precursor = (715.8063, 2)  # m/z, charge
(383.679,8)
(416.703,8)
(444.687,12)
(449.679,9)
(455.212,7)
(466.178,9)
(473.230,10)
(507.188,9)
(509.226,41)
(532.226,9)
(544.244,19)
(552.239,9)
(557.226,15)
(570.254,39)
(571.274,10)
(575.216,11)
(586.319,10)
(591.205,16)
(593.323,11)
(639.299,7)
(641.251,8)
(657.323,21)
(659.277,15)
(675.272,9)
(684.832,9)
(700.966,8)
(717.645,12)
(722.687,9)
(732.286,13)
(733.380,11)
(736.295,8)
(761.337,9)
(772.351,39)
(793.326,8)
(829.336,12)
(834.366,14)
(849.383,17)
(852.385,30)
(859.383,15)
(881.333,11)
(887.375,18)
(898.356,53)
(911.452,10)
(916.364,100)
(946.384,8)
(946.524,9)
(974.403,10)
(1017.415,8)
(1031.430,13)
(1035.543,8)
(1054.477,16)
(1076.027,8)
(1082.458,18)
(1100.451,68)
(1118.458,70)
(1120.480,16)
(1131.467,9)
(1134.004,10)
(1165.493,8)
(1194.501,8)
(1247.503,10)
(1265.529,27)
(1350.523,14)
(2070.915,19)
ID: TTPPM(+15.99)LDSDGSFF
Probability: 80%
Could also be: TTPP(+15.99)MLDSDGSFF 15%
Same sequence; the site is what is uncertain.
Annotation for the first candidate:
m/z 887.375: y(8)
m/z 1131.467: y(10)
m/z 544.244: b(5)
m/z 657.323: b(6)
m/z 772.351: b(7)
m/z 859.383: b(8)
m/z 974.403: b(9)
m/z 1031.430: b(10)
m/z 1118.458: b(11)
m/z 1265.529: b(12)
m/z 641.251: y(6)-H2O
m/z 593.323: b(6)-CH4SO
m/z 1100.451: b(11)-H2O
m/z 1247.503: b(12)-H2O
m/z 570.254: int PPM(+15.99)LD

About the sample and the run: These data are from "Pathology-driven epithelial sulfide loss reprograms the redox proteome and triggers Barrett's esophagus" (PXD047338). Sample organism: Homo sapiens. Experimental condition: material: esophageal biopsy. Proteolysis was carried out with trypsin. Spectrometer: timsTOF Pro 2.